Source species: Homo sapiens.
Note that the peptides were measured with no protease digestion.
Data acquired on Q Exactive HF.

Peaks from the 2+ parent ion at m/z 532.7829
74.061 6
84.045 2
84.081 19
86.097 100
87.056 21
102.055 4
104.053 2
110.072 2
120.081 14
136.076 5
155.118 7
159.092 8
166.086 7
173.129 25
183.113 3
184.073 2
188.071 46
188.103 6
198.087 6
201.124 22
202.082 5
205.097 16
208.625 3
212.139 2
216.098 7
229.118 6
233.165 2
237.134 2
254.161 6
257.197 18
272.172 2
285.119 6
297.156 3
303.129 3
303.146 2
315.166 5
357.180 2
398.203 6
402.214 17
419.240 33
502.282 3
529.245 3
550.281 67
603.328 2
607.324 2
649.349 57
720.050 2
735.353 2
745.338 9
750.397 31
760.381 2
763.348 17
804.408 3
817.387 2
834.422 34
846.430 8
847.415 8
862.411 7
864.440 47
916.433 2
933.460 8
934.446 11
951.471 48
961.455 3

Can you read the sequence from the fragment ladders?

The precursor has m/z 532.7829 and charge 2+, which gives a neutral mass of 1063.551 Da.

y ions, from the C-terminus, starting at water plus a proton (19.018):
y1 166.086: +147.068 = F
y3 419.240: +253.154 = maybe P + R; order not shown
y4 550.281: +131.041 = M
y5 649.349: +99.068 = V
y6 750.397: +101.048 = T
y7 864.440: +114.043 = N
y8 951.471: +87.031 = S
Between the last y ion and the whole peptide (MH+): 113.09 = L/I

b series, N-terminal end first, starting from the mass of a proton (1.007):
b2 201.124: +200.117 = maybe L/I + S, or T + V; order not shown
b3 315.166: +114.042 = N

The steps fix LSNTVM[253.154 Da]F, where a mass stands for residues that they leave open. L stands for leucine or isoleucine, which have the same mass.

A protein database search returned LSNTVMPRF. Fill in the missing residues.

253.154: PR, 253.154 by calculation
The peptide's calculated mass is 1063.548 Da.

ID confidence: secure
Ions assigned:
- y1, 166.086
- y3, 419.240
- y4, 550.281
- y5, 649.349
- y6, 750.397
- y7, 864.440
- y8, 951.471
- b2, 201.124
- b3, 315.166
- y3-NH3, 402.214
- y7-H2O, 846.430
- y7-NH3, 847.415
- y8-H2O, 933.460
- y8-NH3, 934.446
- b2-H2O, 183.113
- b3-H2O, 297.156
- b4-H2O, 398.203
- a2, 173.129
- int SN-H2O, 184.073
- int NT-CO, 188.103
- int NT-H2O, 198.087
- int SN, 202.082
- int NT, 216.098
- int PR, 254.161
- int SNT-H2O, 285.119
- int SNT, 303.129
- Imm-T, 74.061
- Imm-L/I, 86.097
- Imm-N, 87.056
- Imm-M, 104.053
- Imm-F, 120.081